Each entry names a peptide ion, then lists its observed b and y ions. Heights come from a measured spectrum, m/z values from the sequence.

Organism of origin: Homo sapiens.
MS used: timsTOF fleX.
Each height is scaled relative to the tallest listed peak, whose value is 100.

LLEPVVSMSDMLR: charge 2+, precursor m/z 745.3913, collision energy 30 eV
356.218 [52.4] = b3; 453.271 [23.8] = b4; 552.339 [48.8] = b5; 621.302 [73.8] = y5; 651.408 [71.4] = b6; 738.440 [36.9] = b7
752.343 [26.2] = y6; 839.375 [65.5] = y7; 869.480 [60.7] = b8; 938.443 [100.0] = y8; 956.512 [71.4] = b9; 1134.565 [73.8] = y10
1263.607 [52.4] = y11

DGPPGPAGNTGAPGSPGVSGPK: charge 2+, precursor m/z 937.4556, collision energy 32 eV
424.183 [100.0] = b5; 641.362 [20.6] = y7; 728.394 [27.9] = y8; 882.468 [58.8] = y10; 953.505 [98.5] = y11; 992.443 [97.1] = b12
1111.574 [14.7] = y13

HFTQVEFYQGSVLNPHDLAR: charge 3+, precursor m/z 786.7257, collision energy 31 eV
589.817 [100.0] = y11²⁺; 662.801 [80.0] = b11²⁺; 712.336 [31.6] = b12²⁺; 822.422 [26.3] = y7; 889.420 [37.9] = b7; 1037.521 [76.9] = y18²⁺
1178.628 [57.9] = y11; 1324.596 [11.6] = b11

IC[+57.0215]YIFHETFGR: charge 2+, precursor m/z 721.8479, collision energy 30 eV
437.185 [53.0] = b3; 480.257 [43.6] = y4; 550.269 [62.4] = b4; 609.299 [100.0] = y5; 746.358 [34.2] = y6; 893.426 [42.7] = y7
963.439 [8.5] = b7; 1006.510 [37.6] = y8; 1169.574 [41.0] = y9

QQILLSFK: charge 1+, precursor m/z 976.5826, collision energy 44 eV
370.208 [48.4] = b3; 381.213 [92.6] = y3; 483.293 [100.0] = b4; 596.377 [54.7] = b5; 607.381 [45.3] = y5; 683.409 [61.0] = b6

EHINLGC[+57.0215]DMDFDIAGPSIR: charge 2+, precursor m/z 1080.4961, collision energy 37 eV
267.109 [100.0] = b2; 380.193 [33.3] = b3; 600.346 [76.8] = y6; 607.320 [76.8] = b5; 664.341 [68.1] = b6; 713.430 [72.5] = y7
939.399 [42.0] = b8

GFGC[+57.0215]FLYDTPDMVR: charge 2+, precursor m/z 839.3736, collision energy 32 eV
274.187 [49.4] = y2; 405.228 [37.5] = y3; 422.149 [36.3] = b4; 520.255 [39.9] = y4; 569.218 [49.4] = b5; 617.308 [96.4] = y5
682.302 [36.3] = b6; 718.355 [100.0] = y6; 833.382 [28.6] = y7; 845.365 [44.0] = b7; 960.392 [39.9] = b8; 996.445 [76.2] = y8
1061.440 [14.3] = b9; 1109.530 [28.6] = y9; 1256.598 [28.0] = y10; 1473.650 [38.1] = y12; 1503.628 [16.1] = b13

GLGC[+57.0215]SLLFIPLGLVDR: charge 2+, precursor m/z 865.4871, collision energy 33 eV
290.146 [53.8] = y2; 388.165 [56.2] = b4; 475.197 [43.8] = b5; 559.320 [86.2] = y5; 588.281 [72.5] = b6; 701.365 [100.0] = b7
769.457 [61.2] = y7; 848.433 [31.2] = b8; 882.541 [46.2] = y8; 961.518 [98.7] = b9; 1029.609 [82.5] = y9; 1142.693 [96.2] = y10
1342.809 [68.8] = y12

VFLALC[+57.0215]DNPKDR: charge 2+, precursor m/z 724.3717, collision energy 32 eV
290.146 [8.4] = y2; 431.265 [45.0] = b4; 544.349 [35.1] = b5; 629.337 [42.7] = y5; 744.363 [7.6] = y6; 904.394 [57.3] = y7
933.450 [37.4] = b8; 1017.478 [38.2] = y8; 1088.515 [33.6] = y9; 1201.599 [100.0] = y10

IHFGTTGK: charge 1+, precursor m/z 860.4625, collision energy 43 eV
251.150 [34.6] = b2; 305.182 [38.4] = y3; 398.219 [56.2] = b3; 406.230 [100.0] = y4; 455.240 [30.3] = b4; 463.251 [36.8] = y5
556.288 [27.6] = b5; 610.320 [75.1] = y6; 657.336 [33.5] = b6; 714.357 [29.7] = b7; 747.378 [44.9] = y7

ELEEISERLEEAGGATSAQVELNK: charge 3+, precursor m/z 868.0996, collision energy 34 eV
243.134 [57.2] = b2; 372.177 [70.0] = b3; 374.240 [22.8] = y3; 493.743 [20.0] = b8²⁺; 501.219 [40.0] = b4; 503.282 [44.4] = y4
530.785 [69.4] = y10²⁺; 559.296 [43.3] = y11²⁺; 587.807 [38.9] = y12²⁺; 602.351 [77.2] = y5; 614.303 [30.0] = b5; 614.806 [43.3] = b10²⁺
623.325 [33.3] = y13²⁺; 679.328 [52.8] = b11²⁺; 687.847 [15.6] = y14²⁺; 714.846 [44.4] = b12²⁺; 730.409 [65.6] = y6; 743.357 [34.4] = b13²⁺
771.868 [66.1] = b14²⁺; 801.446 [73.9] = y7; 807.386 [100.0] = b15²⁺; 808.910 [45.0] = y16²⁺; 830.378 [22.2] = b7; 857.910 [63.3] = b16²⁺
888.479 [26.1] = y8; 901.426 [55.0] = b17²⁺; 936.945 [5.6] = b18²⁺; 986.479 [39.5] = b8; 989.526 [40.6] = y9; 994.998 [38.9] = y19²⁺
1050.508 [42.8] = b20²⁺; 1051.540 [50.0] = y20²⁺; 1060.563 [44.4] = y10; 1099.563 [49.4] = b9; 1115.030 [44.4] = b21²⁺; 1116.061 [37.8] = y21²⁺
1117.585 [22.8] = y11; 1171.572 [46.1] = b22²⁺; 1174.606 [32.2] = y12; 1180.582 [37.8] = y22²⁺; 1228.593 [26.1] = b23²⁺; 1228.606 [36.7] = b10
1245.643 [12.2] = y13; 1357.648 [12.8] = b11; 1374.686 [5.0] = y14; 1485.707 [10.6] = b13; 1613.765 [5.6] = b15

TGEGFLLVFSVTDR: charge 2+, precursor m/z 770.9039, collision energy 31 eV
288.119 [42.3] = b3; 345.140 [44.5] = b4; 391.194 [43.8] = y3; 490.262 [47.4] = y4; 492.209 [42.3] = b5; 577.294 [100.0] = y5
605.293 [80.3] = b6; 718.377 [46.7] = b7; 724.362 [50.3] = y6; 817.445 [54.0] = b8; 823.431 [57.7] = y7; 936.515 [15.3] = y8
1049.599 [48.9] = y9; 1051.546 [38.0] = b10; 1196.667 [27.0] = y10; 1253.689 [33.6] = y11; 1382.731 [6.6] = y12

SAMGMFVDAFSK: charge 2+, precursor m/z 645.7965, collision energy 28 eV
290.117 [28.1] = b3; 347.138 [18.4] = b4; 381.213 [22.9] = y3; 452.250 [31.9] = y4; 478.179 [22.9] = b5; 567.277 [27.4] = y5
625.247 [19.1] = b6; 666.346 [69.8] = y6; 724.316 [28.8] = b7; 813.414 [44.8] = y7; 839.343 [20.5] = b8; 910.380 [25.7] = b9
944.455 [53.8] = y8; 1001.476 [100.0] = y9; 1057.448 [11.5] = b10; 1132.517 [6.9] = y10

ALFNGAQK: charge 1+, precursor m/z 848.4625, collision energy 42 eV
275.171 [66.5] = y2; 403.230 [56.3] = y4; 503.261 [13.9] = b5; 517.273 [100.0] = y5; 574.298 [67.1] = b6; 664.341 [74.1] = y6
702.357 [34.8] = b7